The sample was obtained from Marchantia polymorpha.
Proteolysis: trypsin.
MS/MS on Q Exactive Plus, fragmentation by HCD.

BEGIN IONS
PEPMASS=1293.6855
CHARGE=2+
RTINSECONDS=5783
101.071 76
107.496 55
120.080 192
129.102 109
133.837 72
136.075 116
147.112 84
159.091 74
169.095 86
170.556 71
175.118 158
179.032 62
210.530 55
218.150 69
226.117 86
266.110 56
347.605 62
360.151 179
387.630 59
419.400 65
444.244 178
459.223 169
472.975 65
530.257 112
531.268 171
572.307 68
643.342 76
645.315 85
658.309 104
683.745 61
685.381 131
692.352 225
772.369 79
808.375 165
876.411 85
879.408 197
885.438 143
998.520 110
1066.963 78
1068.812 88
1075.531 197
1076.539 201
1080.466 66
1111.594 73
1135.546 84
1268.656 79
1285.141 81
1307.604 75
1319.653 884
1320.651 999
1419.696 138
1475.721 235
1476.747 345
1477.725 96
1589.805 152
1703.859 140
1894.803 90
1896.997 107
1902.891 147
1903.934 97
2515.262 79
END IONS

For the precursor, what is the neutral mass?
2585.356 Da, found by subtracting 1.00728 from the m/z and multiplying the difference by 2.

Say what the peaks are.
147.112 → y1
218.150 → y2
444.244 → y4
531.268 → y5
645.315 → y6
808.375 → y7
879.408 → y8
1075.531 → y10
1319.653 → y12
1475.721 → y14
685.381 → b6
998.520 → b9
1111.594 → b10
129.102 → y1-H2O
1285.141 → precursor-NH3^2
360.151 → internal PDF
459.223 → internal PDFV
530.257 → internal PDFVA
658.309 → internal PDFVAQ
101.071 → Q immonium
120.080 → F immonium
136.075 → Y immonium
1076.539 → y10 M+1
1320.651 → y12 M+1

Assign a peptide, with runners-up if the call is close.
ILPDFVAQNLGVPFPVAYNSPEAK (confident)

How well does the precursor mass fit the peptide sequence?
theoretical_mz=1293.6838; error=+1.3 ppm.

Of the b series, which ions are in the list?
b6, b9 and b10.

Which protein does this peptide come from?
SGNH hydrolase-type esterase domain-containing protein (AXG93_1163s1030, A0A176VW76), residues 85 to 108.